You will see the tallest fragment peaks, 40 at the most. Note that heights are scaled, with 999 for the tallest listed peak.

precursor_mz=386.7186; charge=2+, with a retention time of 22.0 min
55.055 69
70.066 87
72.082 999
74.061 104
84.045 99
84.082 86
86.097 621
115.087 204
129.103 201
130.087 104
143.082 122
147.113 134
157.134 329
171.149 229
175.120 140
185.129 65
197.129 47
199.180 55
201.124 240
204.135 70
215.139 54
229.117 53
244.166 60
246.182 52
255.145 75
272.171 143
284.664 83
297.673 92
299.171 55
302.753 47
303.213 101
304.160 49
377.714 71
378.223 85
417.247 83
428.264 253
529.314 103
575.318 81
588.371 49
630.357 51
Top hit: AATTGVPR (confidence 0.99)
Formula: C32H57N11O11; Precursor error: -1.6 ppm; Share of listed intensity explained: 42%; Bonds covered: 5 of 7; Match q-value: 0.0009; Neutral mass: 771.423 Da; Residues the ladder does not order: G5-V6
Peak identities: [(175.120, "y1"), (272.171, "y2"), (428.264, "y4"), (529.314, "y5"), (630.357, "y6"), (143.082, "b2"), (255.145, "y2-NH3"), (115.087, "a2"), (377.714, "precursor-H2O++"), (70.066, "P immonium"), (72.082, "V immonium"), (74.061, "T immonium")]

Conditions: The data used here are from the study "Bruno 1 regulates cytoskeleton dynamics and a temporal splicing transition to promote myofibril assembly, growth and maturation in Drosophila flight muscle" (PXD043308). Species sampled: Drosophila melanogaster. Experimental condition: material: flight muscle. The protein sample was treated with trypsin for digestion. Instrument and fragmentation method: Q Exactive HF, HCD.